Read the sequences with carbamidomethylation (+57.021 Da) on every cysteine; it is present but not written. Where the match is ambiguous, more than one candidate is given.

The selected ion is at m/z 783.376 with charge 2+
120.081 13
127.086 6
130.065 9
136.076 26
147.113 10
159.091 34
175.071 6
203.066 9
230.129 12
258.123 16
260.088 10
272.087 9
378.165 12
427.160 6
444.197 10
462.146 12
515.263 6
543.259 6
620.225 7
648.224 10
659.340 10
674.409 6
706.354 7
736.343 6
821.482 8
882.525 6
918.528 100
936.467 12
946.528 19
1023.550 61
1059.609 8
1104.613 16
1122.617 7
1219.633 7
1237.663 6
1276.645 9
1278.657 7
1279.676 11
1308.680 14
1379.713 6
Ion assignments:
mz,ion
120.081,immonium F
147.113,y(1)
159.091,immonium W
175.071,a(2)
203.066,b(2)
260.088,internal-SGD
272.087,b(3)-H2O
378.165,internal-FTE
462.146,b(5)
648.224,b(6)
659.340,internal-PFTEAL
674.409,y(6)
821.482,y(7)
918.528,y(8)
1104.613,y(9)
1219.633,y(10)
1276.645,y(11)
Best candidate: DSSGDWPFTEALLK - 0.99
PTMs: none | Elemental formula: C71H104N16O24 | Theoretical neutral mass: 1564.7409 Da | Observed mass: 1564.737 Da | Order taken from the database: D1-S2, T9-L13
Probable co-eluting peptide: WAADVPDGFIFSLK (2+, m/z 783.41): b(2) 258.123, b(5) 543.259, y(9) 1023.550, y(10) 1122.617, y(12) 1308.680, y(13) 1379.713

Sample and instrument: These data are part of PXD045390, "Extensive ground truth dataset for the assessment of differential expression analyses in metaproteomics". Proteolysis was carried out with trypsin. Fragment spectra were generated by HCD and measured on Orbitrap Exploris 480.